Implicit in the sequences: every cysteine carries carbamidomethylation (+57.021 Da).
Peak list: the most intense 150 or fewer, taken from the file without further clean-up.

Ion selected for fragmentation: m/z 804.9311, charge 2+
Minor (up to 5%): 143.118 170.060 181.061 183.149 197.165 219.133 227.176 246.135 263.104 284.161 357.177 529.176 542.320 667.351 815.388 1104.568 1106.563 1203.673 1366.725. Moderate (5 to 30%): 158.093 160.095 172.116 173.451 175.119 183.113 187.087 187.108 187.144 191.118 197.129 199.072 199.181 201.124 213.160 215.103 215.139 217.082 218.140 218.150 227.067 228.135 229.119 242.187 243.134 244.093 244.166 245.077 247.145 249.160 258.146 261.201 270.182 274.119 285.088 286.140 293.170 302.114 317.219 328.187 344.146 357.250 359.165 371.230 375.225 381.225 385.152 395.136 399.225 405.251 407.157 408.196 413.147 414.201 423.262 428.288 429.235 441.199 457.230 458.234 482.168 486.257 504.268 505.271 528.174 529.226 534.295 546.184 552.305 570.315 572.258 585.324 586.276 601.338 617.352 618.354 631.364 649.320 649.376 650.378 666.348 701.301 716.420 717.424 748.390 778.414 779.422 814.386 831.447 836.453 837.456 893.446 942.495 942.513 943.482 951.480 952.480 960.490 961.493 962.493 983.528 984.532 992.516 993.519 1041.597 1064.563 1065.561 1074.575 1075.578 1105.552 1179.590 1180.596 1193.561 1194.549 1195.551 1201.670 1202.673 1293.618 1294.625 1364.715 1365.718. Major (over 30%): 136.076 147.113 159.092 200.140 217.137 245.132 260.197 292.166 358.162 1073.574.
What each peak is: 147.113 (y1 +K) | 260.197 (y2 +I) | 375.225 (y3 +D) | 504.268 (y4 +E) | 617.352 (y5 +L) | 716.420 (y6 +V) | 831.447 (y7 +D) | 960.490 (y8 +E) | 1073.574 (y9 +I) | 1201.670 (y10 +K) | 601.338 (y10^2+) | 245.132 (b2 +MI) | 408.196 (b3 +Y) | 649.376 (b5 +KI) | 778.414 (b6 +E) | 893.446 (b7 +D) | 992.516 (b8 +V) | 242.187 (y2-H2O) | 486.257 (y4-H2O) | 631.364 (b5-H2O) | 217.137 (a2) | 328.187 (int. DVL) | 344.146 (int. EDV) | 358.162 (int. IED) | 371.230 (int. KIE) | 405.251 (int. IYK) | 457.230 (int. IEDV) | 534.295 (int. YKIE) | 136.076 (immonium Y) | 218.140 (a2 isotope) | 246.135 (b2 isotope) | 261.201 (y2 isotope) | 359.165 (int. IED isotope) | 458.234 (int. IEDV isotope) | 505.271 (y4 isotope) | 618.354 (y5 isotope) | 650.378 (b5 isotope) | 717.424 (y6 isotope) | 779.422 (b6 isotope) | 961.493 (y8 isotope) | 962.493 (y8 2nd isotope) | 993.519 (b8 isotope) | 1074.575 (y9 isotope) | 1075.578 (y9 2nd isotope) | 1202.673 (y10 isotope) | 1203.673 (y10 2nd isotope)
Match: MIYKIEDVLEDIK
How sure: very high, 99%
Modified residues: none; Theoretical neutral mass: 1607.8480 Da; Precursor error: -0.2 ppm; Share of listed intensity explained: 40%; Bonds covered: 11 of 12; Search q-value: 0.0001; Protein's organism: Fusobacterium nucleatum; Residues the ladder does not order: M1-I2
Probable second peptide in the scan: EDWDIDGLNEYLK, charge 2, m/z 805.38; its peaks: 245.077 (b2) | 423.262 (y3) | 546.184 (b4) | 552.305 (y4) | 666.348 (y5) | 836.453 (y7) | 951.480 (y8) | 1064.563 (y9) | 1179.590 (y10)

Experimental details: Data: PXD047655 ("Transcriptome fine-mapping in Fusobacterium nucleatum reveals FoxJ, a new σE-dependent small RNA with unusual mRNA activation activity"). This one is from Fusobacterium nucleatum subsp. nucleatum ATCC 23726. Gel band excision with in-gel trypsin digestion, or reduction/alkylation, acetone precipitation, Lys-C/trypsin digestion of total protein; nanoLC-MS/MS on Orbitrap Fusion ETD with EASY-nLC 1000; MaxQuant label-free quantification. Sample details: strain: ATCC 23726; material: cells; genome: NZ_CP028109.1. Digest: trypsin. MS/MS on Orbitrap Fusion, fragmentation by HCD.